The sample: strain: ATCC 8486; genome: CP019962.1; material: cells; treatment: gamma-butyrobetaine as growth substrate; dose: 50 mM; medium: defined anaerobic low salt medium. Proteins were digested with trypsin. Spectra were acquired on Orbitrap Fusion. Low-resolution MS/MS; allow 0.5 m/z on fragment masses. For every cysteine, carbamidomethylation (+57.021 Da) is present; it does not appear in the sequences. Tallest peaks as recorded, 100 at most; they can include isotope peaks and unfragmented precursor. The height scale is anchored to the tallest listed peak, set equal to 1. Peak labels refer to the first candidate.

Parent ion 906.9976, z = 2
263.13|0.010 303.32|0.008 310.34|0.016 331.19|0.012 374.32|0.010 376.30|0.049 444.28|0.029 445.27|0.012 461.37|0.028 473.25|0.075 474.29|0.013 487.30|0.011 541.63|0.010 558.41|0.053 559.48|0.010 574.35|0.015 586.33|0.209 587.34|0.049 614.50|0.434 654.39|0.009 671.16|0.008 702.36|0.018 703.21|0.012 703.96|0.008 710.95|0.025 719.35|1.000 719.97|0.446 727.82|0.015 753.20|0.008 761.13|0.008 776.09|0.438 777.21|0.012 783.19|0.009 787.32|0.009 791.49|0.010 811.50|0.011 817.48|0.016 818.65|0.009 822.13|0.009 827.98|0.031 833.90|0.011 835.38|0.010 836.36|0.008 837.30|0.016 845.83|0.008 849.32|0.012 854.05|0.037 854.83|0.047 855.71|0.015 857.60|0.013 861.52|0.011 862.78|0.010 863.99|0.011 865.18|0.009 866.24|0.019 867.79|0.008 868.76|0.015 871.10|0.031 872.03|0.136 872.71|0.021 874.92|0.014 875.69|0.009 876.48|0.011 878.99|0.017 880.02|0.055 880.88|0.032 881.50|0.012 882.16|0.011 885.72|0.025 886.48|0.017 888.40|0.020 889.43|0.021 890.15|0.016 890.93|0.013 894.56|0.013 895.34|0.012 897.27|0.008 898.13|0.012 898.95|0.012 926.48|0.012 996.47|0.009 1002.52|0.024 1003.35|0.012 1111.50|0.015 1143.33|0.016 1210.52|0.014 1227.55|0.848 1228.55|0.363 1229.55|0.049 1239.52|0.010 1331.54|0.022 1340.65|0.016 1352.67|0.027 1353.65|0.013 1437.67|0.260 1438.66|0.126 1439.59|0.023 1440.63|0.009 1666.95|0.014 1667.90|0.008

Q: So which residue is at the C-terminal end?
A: Lysine, symbol K.

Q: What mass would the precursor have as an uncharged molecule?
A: 1811.981 Da [(m/z − 1.00728) × 2].

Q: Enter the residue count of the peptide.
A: 16 amino acid residues.

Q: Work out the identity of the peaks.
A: 461.37 y4, 1002.52 y9, 1227.55 y11, 614.50 y11 2+, 1437.67 y13, 719.35 y13 2+, 776.09 y14 2+, 376.30 b3, 473.25 b4, 586.33 b5, 1352.67 b12, 444.28 y4-NH3, 558.41 a5, 474.29 b4 iso1, 587.34 b5 iso1, 1003.35 y9 iso1, 1228.55 y11 iso1, 1353.65 b12 iso1, 1438.66 y13 iso1

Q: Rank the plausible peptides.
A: VYLPIPQNADQISNIK
How sure: 99%

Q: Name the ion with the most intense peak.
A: The signal at m/z 719.35 corresponds to y13 2+, namely the last 13 residues (PIPQNADQISNIK), charge 2+.

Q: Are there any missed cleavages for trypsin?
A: None.

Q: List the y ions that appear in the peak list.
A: y4, y9, y11, y13 and y14.